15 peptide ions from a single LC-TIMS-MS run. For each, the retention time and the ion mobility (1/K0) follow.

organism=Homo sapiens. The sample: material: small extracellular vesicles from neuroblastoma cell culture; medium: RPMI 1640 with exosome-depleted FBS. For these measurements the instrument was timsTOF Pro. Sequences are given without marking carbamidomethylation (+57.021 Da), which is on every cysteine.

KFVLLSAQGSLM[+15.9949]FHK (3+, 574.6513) RT 31.9 min; 1/K0 = 0.866
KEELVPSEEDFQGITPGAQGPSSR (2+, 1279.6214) RT 32.7 min; 1/K0 = 1.274
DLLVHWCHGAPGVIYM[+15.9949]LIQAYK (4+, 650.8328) RT 54.4 min; 1/K0 = 0.936
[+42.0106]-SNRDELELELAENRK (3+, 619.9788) RT 24.2 min; 1/K0 = 0.896
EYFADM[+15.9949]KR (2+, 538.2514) RT 10.8 min; 1/K0 = 0.876
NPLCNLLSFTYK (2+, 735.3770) RT 48.9 min; 1/K0 = 1.002
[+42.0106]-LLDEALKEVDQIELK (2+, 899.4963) RT 53.5 min; 1/K0 = 1.185
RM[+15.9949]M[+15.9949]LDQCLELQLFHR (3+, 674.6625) RT 34.0 min; 1/K0 = 0.920
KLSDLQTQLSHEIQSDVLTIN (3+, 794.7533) RT 47.2 min; 1/K0 = 0.935
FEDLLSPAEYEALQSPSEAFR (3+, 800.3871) RT 50.2 min; 1/K0 = 1.000
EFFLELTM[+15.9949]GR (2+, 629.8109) RT 42.8 min; 1/K0 = 0.918
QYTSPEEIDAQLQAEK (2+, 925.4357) RT 30.2 min; 1/K0 = 1.101
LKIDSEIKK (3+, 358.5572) RT 11.9 min; 1/K0 = 0.717
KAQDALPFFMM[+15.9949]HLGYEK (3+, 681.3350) RT 39.1 min; 1/K0 = 0.937
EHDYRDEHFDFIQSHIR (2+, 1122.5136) RT 25.0 min; 1/K0 = 1.190